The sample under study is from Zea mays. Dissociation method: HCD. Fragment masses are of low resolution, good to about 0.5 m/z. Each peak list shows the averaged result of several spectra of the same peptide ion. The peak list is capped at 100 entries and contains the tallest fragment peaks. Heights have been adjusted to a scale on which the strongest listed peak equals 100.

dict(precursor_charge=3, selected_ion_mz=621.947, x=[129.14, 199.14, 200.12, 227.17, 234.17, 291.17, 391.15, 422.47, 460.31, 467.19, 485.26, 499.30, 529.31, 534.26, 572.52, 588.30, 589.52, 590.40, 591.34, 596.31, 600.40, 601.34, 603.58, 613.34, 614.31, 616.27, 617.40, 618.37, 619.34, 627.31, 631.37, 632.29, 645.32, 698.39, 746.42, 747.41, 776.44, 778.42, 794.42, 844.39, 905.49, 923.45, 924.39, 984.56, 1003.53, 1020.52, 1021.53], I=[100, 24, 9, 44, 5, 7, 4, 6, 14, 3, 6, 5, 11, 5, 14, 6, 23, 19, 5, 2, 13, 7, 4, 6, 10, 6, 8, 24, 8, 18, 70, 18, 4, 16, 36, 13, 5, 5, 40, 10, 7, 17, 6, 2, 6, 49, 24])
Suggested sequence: RSS[Phospho]FSAKPEYPENGSK (0.50) or RS[Phospho]SFSAKPEYPENGSK (0.40) or RSSFS[Phospho]AKPEYPENGSK (0.05)
The doubt is over which residue is modified.
Assigned peaks (first sequence): 129.14 (a1 or y1-H2O); 631.37 (y6); 1020.52 (y9); 227.17 (b2-NH3); 794.42 (y7); 746.42 (b7-H3PO4); 618.37 (b6-H3PO4); 1021.53 (y9 13C); 589.52 (p-H3PO4³⁺); 627.31 (b5-H2O); 632.29 (y6 13C); 923.45 (y8); 698.39 (b6-H2O); 460.31 (b4-H3PO4); 747.41 (b7-H3PO4 13C); 614.31 (y6-NH3); 844.39 (b7); 619.34 (b6-H3PO4 13C); 617.40 (b10²⁺); 291.17 (y3); 905.49 (y8-H2O); 422.47 (b8-H3PO4²⁺); 1003.53 (y9-NH3); 613.34 (y6-H2O); 534.26 (y5); 776.44 (y7-H2O); 234.17 (y2); 778.42 (b13-H2O²⁺); 645.32 (b5)